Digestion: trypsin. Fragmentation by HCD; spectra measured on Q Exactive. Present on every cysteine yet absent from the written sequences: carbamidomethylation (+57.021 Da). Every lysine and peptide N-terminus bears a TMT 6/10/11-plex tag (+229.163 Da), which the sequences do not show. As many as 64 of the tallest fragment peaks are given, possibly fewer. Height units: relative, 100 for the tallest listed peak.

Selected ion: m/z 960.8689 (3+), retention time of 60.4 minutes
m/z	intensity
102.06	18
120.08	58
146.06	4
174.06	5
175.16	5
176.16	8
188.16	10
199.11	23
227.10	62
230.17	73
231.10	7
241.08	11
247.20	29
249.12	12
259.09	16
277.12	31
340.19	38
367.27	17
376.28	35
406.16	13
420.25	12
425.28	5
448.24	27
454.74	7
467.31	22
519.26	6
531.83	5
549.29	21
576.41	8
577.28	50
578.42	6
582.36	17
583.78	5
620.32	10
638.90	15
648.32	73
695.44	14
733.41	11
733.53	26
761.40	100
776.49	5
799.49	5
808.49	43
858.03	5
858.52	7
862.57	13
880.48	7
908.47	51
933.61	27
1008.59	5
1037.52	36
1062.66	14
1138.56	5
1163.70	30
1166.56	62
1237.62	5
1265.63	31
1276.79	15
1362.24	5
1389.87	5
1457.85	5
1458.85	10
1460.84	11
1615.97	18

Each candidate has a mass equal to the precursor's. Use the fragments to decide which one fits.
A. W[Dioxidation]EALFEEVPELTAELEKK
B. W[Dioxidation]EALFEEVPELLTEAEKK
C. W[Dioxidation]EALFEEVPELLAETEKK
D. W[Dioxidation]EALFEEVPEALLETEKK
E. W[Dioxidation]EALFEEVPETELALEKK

Candidate B. Tally of matched b and y ions: 19 for A, 25 for B, 21 for C, 17 for D and 17 for E.

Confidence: 90%
Peak labels: {"immonium E": 102.06, "immonium F": 120.08, "int PE-CO": 199.11, "int PE": 227.10, "tag ion": 230.17, "int TE": 231.10, "int EE-H2O": 241.08, "int FE-CO": 249.12, "int EE": 259.09, "int FE": 277.12, "int PEL": 340.19, "y(2)++": 367.27, "y(1)": 376.28, "int FEE": 406.16, "a(1)": 420.25, "b(1)": 448.24, "y(4)++": 467.31, "y(5)++": 531.83, "a(2)": 549.29, "b(2)": 577.28, "y(6)++": 582.36, "a(3)": 620.32, "y(7)++": 638.90, "b(3)": 648.32, "y(8)++": 695.44, "a(4)": 733.41, "y(2)": 733.53, "b(4)": 761.40, "y(10)-H2O++": 799.49, "y(10)++": 808.49, "y(11)++": 858.03, "y(11)++ isotope": 858.52, "y(3)": 862.57, "a(5)": 880.48, "b(5)": 908.47, "y(4)": 933.61, "b(6)": 1037.52, "y(5)": 1062.66, "a(7)": 1138.56, "y(6)": 1163.70, "b(7)": 1166.56, "a(8)": 1237.62, "b(8)": 1265.63, "y(7)": 1276.79, "y(8)": 1389.87, "y(10)": 1615.97}